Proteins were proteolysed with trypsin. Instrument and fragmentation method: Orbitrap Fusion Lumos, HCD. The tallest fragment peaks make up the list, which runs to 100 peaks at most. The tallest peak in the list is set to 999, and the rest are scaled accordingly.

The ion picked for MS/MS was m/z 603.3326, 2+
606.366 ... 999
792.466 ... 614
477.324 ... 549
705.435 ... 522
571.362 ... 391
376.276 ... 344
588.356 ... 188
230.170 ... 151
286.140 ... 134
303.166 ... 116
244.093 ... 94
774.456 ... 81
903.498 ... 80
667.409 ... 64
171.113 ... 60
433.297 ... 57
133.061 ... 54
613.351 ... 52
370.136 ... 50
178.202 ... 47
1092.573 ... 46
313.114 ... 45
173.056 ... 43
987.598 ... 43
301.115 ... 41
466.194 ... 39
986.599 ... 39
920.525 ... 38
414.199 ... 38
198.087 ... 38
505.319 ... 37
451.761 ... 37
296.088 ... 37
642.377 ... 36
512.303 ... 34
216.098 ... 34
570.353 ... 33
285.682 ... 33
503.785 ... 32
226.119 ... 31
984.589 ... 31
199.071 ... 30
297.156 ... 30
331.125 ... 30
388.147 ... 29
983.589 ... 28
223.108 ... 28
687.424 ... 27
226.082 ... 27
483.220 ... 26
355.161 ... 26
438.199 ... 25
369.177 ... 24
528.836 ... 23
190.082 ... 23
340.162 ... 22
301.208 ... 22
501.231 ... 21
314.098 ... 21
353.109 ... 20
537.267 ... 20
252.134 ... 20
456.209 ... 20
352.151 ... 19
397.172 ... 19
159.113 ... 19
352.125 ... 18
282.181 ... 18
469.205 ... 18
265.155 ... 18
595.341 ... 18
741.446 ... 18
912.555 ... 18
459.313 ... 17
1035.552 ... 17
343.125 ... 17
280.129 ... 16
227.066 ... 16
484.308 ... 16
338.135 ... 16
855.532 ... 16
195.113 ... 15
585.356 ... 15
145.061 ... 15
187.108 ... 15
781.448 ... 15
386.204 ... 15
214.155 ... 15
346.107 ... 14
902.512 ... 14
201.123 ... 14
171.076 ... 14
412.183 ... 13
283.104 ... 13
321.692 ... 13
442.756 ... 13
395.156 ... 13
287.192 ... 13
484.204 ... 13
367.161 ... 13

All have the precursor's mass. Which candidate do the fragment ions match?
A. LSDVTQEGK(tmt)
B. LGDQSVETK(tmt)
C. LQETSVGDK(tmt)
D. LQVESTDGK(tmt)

Option B.

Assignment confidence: 0.99
Peak identities:
145.06: internal-GD-CO
159.11: internal-SV-CO
171.11: b_2
173.06: internal-GD
187.11: internal-SV
198.09: internal-QS-H2O
216.10: internal-QS
230.17: tag ion
244.09: internal-DQ
286.14: b_3
301.12: internal-GDQ
313.11: internal-DQS-H2O
331.13: internal-DQS
376.28: y_1
386.20: a_4
388.15: internal-GDQS
397.17: b_4-NH3
414.20: b_4
451.76: y_6-H2O²⁺
459.31: y_2-H2O
477.32: y_2
483.22: b_5-H2O
484.20: b_5-NH3
501.23: b_5
588.36: y_3-H2O
606.37: y_3
687.42: y_4-H2O
705.44: y_4
774.46: y_5-H2O
792.47: y_5
902.51: y_6-H2O
903.50: y_6-NH3
920.53: y_6
1035.55: y_7
1092.57: y_8